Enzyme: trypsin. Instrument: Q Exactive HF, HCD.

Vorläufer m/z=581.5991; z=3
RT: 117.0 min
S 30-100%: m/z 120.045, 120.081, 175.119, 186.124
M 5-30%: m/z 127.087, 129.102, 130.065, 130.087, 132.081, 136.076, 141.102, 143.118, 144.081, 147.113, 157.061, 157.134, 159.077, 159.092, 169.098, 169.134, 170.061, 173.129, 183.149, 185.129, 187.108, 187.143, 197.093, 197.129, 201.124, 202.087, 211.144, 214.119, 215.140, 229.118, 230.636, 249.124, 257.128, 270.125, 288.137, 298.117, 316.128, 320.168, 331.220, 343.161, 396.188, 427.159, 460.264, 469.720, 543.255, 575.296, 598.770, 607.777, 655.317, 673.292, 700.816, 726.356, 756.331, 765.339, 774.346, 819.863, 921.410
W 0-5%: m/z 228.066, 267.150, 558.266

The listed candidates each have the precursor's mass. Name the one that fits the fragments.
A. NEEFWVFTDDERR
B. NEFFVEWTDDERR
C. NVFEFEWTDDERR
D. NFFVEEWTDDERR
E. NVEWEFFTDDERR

E

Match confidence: 99%
Identified fragments: a_2 186.12, imm F 120.08, y_1 175.12, y_11(2+) 765.34, y_10(2+) 700.82, y_8(2+) 543.26, imm W 159.09, y_11-H2O(2+) 756.33, b_2 214.12, int. VE-CO 201.12, y_9(2+) 607.78, int. EW 316.13, y_3 460.26, int. EW-H2O 298.12, int. EW-CO 288.14, y_2 331.22, y_7(2+) 469.72, b_3 343.16, y_6-NH3 774.35, y_4 575.30, int. VE 229.12, y_3(2+) 230.64, y_7-NH3 921.41, y_9-H2O(2+) 598.77, int. FT 249.12, b_2-NH3 197.09, y_6(2+) 396.19, y_5-NH3 673.29, y_4-NH3 558.27